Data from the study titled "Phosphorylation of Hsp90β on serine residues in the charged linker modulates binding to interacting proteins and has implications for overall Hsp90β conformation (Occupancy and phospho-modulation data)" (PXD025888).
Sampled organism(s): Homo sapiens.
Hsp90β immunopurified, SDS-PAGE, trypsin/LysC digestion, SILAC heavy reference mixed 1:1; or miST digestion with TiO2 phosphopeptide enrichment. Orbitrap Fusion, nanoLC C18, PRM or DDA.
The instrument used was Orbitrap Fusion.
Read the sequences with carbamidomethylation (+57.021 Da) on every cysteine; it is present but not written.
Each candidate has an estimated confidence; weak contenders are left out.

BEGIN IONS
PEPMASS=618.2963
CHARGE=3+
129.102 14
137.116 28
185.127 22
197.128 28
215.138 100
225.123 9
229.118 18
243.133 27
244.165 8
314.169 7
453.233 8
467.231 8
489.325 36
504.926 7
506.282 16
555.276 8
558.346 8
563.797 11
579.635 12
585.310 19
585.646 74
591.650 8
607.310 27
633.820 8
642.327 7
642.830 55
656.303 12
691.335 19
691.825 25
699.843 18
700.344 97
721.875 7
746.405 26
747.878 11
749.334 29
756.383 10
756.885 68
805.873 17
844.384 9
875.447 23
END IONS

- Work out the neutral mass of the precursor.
  Evaluating 3 × (m/z − 1.00728) gives 1851.867 Da.

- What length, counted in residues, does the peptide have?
  Residue count: 16.

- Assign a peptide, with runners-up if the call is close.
  EIIDASDK[Label:13C(6)15N(2)]EGMS[Phospho]PAK[Label:13C(6)15N(2)]R[Label:13C(6)15N(4)]
Certainty: 99%

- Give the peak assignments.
  - y1, 185.127
- a2, 215.138
- b2-18, 225.123
- internal-ID, 229.118
- b2, 243.133
- b4-18, 453.233
- y4, 489.325
- y9-98^2+, 506.282
- y9^2+, 555.276
- y5-98, 558.346
- y10-98^2+, 563.797
- y11-98^2+, 607.310
- y12-98^2+, 642.830
- y12^2+, 691.825
- y13-98^2+, 700.344
- y7-98, 746.405
- y13^2+, 749.334
- y14-98^2+, 756.885
- y14^2+, 805.873
- y7, 844.384
- y8-98, 875.447